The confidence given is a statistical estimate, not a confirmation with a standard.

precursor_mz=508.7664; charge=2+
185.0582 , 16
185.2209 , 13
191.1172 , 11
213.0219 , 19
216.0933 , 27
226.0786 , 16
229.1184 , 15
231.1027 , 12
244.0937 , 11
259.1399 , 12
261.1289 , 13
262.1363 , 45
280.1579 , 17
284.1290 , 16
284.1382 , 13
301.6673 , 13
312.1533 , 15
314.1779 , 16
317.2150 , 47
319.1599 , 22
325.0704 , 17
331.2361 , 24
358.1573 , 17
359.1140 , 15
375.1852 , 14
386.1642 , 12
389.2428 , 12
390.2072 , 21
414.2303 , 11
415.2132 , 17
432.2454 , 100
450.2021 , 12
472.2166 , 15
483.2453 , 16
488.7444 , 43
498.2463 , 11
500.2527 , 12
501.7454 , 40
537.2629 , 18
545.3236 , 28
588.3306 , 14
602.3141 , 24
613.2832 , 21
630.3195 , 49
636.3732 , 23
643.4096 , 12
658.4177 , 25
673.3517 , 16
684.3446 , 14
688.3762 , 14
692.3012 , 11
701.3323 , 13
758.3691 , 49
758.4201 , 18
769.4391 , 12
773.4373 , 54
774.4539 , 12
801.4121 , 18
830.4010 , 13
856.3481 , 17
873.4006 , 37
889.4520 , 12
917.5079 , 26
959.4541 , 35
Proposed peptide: NEDLIN[Deamidated]GIK
ID confidence: near certain, 99%
Modifications: deamidation on N6
Mass error: -0.3 ppm
Matched intensity: 26%
Backbone bonds with an ion: 5 of 8
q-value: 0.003
Neutral mass: 1015.518 Da
Residues whose order the peaks leave open: N1-E2, G7-K9
Identified fragments: b2-H2O at 226.0786; b2 at 244.0937; y3 at 317.2150; int. EDL at 358.1573; b3 at 359.1140; y4-H2O at 414.2303; y4-NH3 at 415.2132; y4 at 432.2454; prec-NH3²⁺ at 500.2527; y5 at 545.3236; y6 at 658.4177; y7 at 773.4373

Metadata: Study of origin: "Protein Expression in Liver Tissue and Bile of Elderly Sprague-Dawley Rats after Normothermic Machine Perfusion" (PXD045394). The sample analysed here came from Rattus norvegicus. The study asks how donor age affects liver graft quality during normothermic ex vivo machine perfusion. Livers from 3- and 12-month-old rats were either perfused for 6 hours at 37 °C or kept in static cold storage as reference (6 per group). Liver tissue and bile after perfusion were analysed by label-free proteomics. Sample details: strain: Sprague-Dawley; material: liver tissue. Proteins were digested with trypsin. Instrument used: impact II.